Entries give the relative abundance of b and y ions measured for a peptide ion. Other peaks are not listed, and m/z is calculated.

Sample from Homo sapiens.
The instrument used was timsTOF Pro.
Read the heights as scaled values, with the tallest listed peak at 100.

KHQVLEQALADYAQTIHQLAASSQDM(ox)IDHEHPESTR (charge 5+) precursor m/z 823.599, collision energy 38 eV
266.161 75 b(2)
276.167 73 y(2)
363.199 100 y(3)
368.211 40 b(6)^2+
394.220 29 b(3)
432.240 15 b(7)^2+
467.759 77 b(8)^2+
492.241 19 y(4)
493.288 29 b(4)
496.731 90 y(8)^2+
524.301 85 b(9)^2+
559.819 59 b(10)^2+
589.294 99 y(5)
606.372 40 b(5)
617.333 62 b(11)^2+
684.304 60 y(11)^2+
726.353 14 y(6)
734.383 35 b(13)^2+
735.415 72 b(6)
741.818 72 y(12)^2+
805.847 49 y(13)^2+
849.363 33 y(14)^2+
855.396 24 y(7)
863.473 26 b(7)
892.879 35 y(15)^2+
905.478 14 b(16)^2+
928.397 46 y(16)^2+
934.510 57 b(8)
963.916 38 y(17)^2+
992.454 28 y(8)
1020.458 35 y(18)^2+
1047.595 28 b(9)
1084.487 60 y(19)^2+
1107.481 22 y(9)
1118.632 13 b(10)
1209.559 14 y(21)^2+
1233.659 14 b(11)
1324.112 28 y(23)^2+

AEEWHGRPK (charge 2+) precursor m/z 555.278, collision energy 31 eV
244.166 82 y(2)
330.130 77 b(3)
400.267 69 y(3)
457.288 100 y(4)
594.347 25 y(5)
780.426 62 y(6)
866.390 43 b(7)
909.469 84 y(7)
1038.512 60 y(8)

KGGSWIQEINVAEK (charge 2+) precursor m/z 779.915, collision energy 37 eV
243.145 21 b(3)
276.155 44 y(2)
330.177 11 b(4)
347.193 54 y(3)
446.261 51 y(4)
516.257 48 b(5)
560.304 26 y(5)
629.341 61 b(6)
673.388 78 y(6)
757.399 20 b(7)
802.430 30 y(7)
886.442 23 b(8)
930.489 100 y(8)
999.526 27 b(9)
1043.573 4 y(9)
1113.569 35 b(10)
1212.637 32 b(11)
1229.652 22 y(10)
1283.674 21 b(12)
1412.717 29 b(13)

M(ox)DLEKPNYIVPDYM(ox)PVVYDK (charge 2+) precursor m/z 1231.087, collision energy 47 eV
376.154 70 b(3)
425.203 70 y(3)
505.196 13 b(4)
524.271 76 y(4)
633.291 100 b(5)
720.393 72 y(6)
844.387 30 b(7)
867.428 56 y(7)
1007.450 49 b(8)
1030.491 43 y(8)
1120.534 30 b(9)
1219.603 66 b(10)
1242.571 94 y(10)
1341.640 15 y(11)

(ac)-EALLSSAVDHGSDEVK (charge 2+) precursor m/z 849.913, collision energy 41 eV
243.098 92 b(2)
356.182 100 b(3)
375.224 55 y(3)
469.266 29 b(4)
490.251 28 y(4)
556.298 35 b(5)
577.283 31 y(5)
634.304 8 y(6)
714.367 31 b(7)
771.363 43 y(7)
886.390 24 y(8)
928.462 20 b(9)
985.458 36 y(9)
1056.496 40 y(10)
1122.543 17 b(11)
1143.528 29 y(11)
1209.575 28 b(12)
1230.560 9 y(12)
1343.644 15 y(13)
1453.644 29 b(14)
1552.713 25 b(15)

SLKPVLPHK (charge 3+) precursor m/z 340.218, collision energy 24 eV
284.172 100 y(2)
329.218 61 b(3)
368.242 54 b(7)^2+
381.224 98 y(3)
426.271 68 b(4)
466.308 68 y(8)^2+
494.309 29 y(4)
525.340 79 b(5)
638.424 57 b(6)
690.430 59 y(6)